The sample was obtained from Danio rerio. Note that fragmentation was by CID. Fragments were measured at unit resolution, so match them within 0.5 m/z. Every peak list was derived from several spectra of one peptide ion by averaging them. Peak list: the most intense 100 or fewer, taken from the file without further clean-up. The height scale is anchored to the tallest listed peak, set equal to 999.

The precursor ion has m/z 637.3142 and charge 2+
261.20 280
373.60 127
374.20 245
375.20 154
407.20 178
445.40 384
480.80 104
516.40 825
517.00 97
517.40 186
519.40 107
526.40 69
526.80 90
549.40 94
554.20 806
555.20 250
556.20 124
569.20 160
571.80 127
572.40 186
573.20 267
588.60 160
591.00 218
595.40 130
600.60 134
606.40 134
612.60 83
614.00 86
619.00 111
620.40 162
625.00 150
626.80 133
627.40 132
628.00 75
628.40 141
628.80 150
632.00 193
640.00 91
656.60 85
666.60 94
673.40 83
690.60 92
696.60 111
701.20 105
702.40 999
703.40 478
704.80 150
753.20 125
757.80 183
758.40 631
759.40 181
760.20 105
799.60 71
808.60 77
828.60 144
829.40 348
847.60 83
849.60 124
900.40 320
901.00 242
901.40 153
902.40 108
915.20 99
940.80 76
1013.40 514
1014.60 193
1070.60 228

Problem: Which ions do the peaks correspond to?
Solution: 261.20 y3, 374.20 y4, 407.20 b4-H2O, 445.40 y5, 516.40 y6, 554.20 b5-H2O, 555.20 b5-H2O M+1, 572.40 b5, 628.40 parent-H2O++, 702.40 y7, 703.40 y7 M+1, 758.40 b6, 759.40 b6 M+1, 829.40 b7, 849.60 y8, 900.40 b8, 1013.40 b9, 1014.60 b9 M+1, 1070.60 b10

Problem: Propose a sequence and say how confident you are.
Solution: {"E[Glu->pyro-Glu]PESFWAALGGK": "99%"}

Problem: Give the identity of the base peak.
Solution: m/z 702.40 = y7; the last 7 residues (WAALGGK), charge 1+.

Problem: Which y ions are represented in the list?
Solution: y3, y4, y5, y6, y7 and y8.

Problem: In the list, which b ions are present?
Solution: b5, b6, b7, b8, b9 and b10.

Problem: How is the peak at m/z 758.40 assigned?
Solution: m/z 758.40 is labelled b6, which refers to the first 6 residues (EPESFW), charge 1+.